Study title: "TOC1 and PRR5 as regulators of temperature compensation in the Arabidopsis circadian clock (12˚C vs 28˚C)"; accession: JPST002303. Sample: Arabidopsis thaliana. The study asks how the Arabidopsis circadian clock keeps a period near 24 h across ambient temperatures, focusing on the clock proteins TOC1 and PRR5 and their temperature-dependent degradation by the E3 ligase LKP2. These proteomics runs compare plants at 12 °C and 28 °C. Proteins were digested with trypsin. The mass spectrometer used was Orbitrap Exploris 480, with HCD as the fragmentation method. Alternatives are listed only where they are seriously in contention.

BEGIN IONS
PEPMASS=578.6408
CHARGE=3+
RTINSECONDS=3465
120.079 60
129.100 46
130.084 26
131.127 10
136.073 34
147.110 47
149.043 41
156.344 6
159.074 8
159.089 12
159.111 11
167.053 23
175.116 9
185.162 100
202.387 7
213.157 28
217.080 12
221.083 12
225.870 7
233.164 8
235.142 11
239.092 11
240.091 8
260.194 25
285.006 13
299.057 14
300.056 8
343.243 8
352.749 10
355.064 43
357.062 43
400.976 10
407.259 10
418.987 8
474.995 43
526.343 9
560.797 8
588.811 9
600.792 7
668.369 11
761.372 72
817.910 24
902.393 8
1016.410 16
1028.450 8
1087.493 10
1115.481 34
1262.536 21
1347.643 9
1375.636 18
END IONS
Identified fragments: 185.162 a2+, 761.372 y13++, 120.079 imm F, 147.110 y1+, 129.100 y1-H2O+, 213.157 b2+, 130.084 y1-NH3+, 260.194 y2+, 817.910 y14++, 407.259 y3+, 588.811 y10++
ID: VLSEEERAAENVFIK [0.90]
Molecular formula: C76H124N20O26
Theoretical neutral mass: 1732.8996 Da
Bonds covered: 6 of 14
Source protein: Uncharacterized protein At2g27730, mitochondrial (At2g27730, Q9ZUX4)
Observed mass: 1732.901 Da
Residues whose order the peaks leave open: S3-E5, E6-V12